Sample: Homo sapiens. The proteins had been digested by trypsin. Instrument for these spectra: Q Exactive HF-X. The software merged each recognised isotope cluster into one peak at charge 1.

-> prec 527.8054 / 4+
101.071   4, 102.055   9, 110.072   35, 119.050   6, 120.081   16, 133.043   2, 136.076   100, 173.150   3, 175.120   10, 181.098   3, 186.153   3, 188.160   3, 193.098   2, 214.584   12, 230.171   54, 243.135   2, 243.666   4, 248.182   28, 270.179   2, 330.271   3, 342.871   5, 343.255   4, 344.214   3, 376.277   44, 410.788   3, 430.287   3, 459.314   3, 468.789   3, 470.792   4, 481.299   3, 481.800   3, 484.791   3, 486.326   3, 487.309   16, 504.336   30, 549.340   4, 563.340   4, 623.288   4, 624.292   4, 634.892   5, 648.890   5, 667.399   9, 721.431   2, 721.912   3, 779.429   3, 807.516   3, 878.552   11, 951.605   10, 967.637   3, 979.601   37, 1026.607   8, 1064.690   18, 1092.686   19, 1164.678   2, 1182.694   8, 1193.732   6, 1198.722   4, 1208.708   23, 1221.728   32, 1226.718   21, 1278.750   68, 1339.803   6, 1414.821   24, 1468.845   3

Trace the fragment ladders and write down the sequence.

For the precursor at m/z 527.8054 in charge state 4+, the neutral mass is 2107.192 Da.

y ladder, read from the C-terminal end, beginning with water plus a proton (19.018):
y1 376.277: +357.259 = K(+229.16)
y2 504.336: +128.059 = Q
y3 667.399: +163.063 = Y
From the final y ion to the full peptide (MH+): 1440.80 = residues left unassigned

Reading the b ions from the N-terminus, with a proton (1.007) as the start:
b 807.516: +806.509 = residues left unassigned
b 878.552: +71.036 = A
b 979.601: +101.049 = T
b 1092.686: +113.085 = L/I
b 1221.728: +129.042 = E
b 1278.750: +57.022 = G

Joining the ladders at b 1278.750 and y 667.399: 163.06 = Y

That gives [gap 806.509]ATLEGYYQK[+229.1629]; these steps do not settle the rest. Read L as L or I.

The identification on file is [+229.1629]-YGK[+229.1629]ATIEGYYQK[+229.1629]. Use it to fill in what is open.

806.509: [+229.1629]-YGK[+229.1629], 806.506 by calculation
Whole peptide: calculated 2107.192 Da, measured 2107.192.

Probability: 99%
Fragment matches: Q immonium = 101.071, E immonium = 102.055, Y immonium = 136.076, tag ion = 230.171, int(IE) = 243.135, y_1 = 376.277, b_5-H2O^2 = 481.299, b_5-H2O^2 iso1 = 481.800, y_2-H2O = 486.326, y_2-NH3 = 487.309, y_2 = 504.336, y_3 = 667.399, b_3 = 807.516, b_4 = 878.552, a_5 = 951.605, b_5 = 979.601, a_6 = 1064.690, b_6 = 1092.686, a_7 = 1193.732, b_7 = 1221.728, b_8 = 1278.750